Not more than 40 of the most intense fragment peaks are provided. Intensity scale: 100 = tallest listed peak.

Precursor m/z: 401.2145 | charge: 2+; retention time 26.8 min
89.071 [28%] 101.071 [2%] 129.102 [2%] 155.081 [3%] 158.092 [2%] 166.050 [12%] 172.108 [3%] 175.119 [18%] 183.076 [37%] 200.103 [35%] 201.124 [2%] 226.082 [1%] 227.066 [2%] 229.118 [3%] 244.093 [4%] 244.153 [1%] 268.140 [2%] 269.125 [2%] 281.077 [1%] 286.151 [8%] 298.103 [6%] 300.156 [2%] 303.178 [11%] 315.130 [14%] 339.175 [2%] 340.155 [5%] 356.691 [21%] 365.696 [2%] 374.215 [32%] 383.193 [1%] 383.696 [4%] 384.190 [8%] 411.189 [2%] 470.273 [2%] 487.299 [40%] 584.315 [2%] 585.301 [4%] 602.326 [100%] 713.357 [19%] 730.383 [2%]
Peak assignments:
y_1 175.119
y_2 303.178
y_3 374.215
y_4 487.299
y_4(2+) 244.153
y_5 602.326
y_6 730.383
y_6(2+) 365.696
b_2 200.103
b_3 315.130
y_1-17 158.092
y_2-17 286.151
y_4-17 470.273
y_5-18 584.315
y_5-17 585.301
y_6-17 713.357
y_6-18(2+) 356.691
b_2-17 183.076
b_3-17 298.103
b_4-17 411.189
a_2 172.108
internal DL-28 201.124
internal DL 229.118
internal QD 244.093
internal DLA 300.156
immonium Q 101.071
Likeliest peptide: AQDLAQR
Posterior probability: 0.99
PTMs: none
Elemental formula: C32H56N12O12
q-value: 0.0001
Precursor neutral mass: 800.414 Da
Order not fixed by the main ion series: none

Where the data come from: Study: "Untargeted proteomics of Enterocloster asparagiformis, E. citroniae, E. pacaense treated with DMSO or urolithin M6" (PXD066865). Sample conditions: material: cell lysate; treatment: vehicle (DMSO); time: 4 h. Digestion: trypsin. Acquired on Orbitrap Fusion.